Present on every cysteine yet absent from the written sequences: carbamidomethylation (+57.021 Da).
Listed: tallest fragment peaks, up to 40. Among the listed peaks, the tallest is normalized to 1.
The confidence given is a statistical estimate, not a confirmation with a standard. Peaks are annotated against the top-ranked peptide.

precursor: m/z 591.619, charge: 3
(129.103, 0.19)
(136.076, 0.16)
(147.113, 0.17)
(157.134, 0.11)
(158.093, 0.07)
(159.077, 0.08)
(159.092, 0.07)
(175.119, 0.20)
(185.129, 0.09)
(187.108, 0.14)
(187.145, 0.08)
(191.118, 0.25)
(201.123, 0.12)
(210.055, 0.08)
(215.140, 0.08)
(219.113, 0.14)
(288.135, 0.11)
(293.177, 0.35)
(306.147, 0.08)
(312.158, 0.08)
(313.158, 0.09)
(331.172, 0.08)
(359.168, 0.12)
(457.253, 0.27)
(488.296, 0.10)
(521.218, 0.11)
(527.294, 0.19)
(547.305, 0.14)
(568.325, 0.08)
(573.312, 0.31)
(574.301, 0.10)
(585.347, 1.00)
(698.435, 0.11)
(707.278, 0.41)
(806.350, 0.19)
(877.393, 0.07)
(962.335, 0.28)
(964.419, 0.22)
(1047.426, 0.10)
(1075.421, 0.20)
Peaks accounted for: 129.103 [y1-H2O], 136.076 [Imm-Y], 147.113 [y1], 293.177 [y5²⁺], 488.296 [y4], 568.325 [y5-NH3], 585.347 [y5], 698.435 [y6], 962.335 [b8], 1047.426 [a9], 1075.421 [b9]
Assignment: VYHDCDDGIIPGQRK (confidence 90%)
PTMs: only the fixed ones | Formula: C75H117N23O25S | Monoisotopic mass: 1771.8312 Da | Intensity explained: 40% | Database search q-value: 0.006 | Source protein: Transthyretin-like family protein (ttr-51, O62289) | Position in protein: 85-99 | Species: Caenorhabditis elegans | Precursor neutral mass: 1771.835 Da

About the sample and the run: The study covers Caenorhabditis elegans and Homo sapiens. Peptides were produced with trypsin as the protease. Instrument: Q Exactive HF (fragmentation by HCD).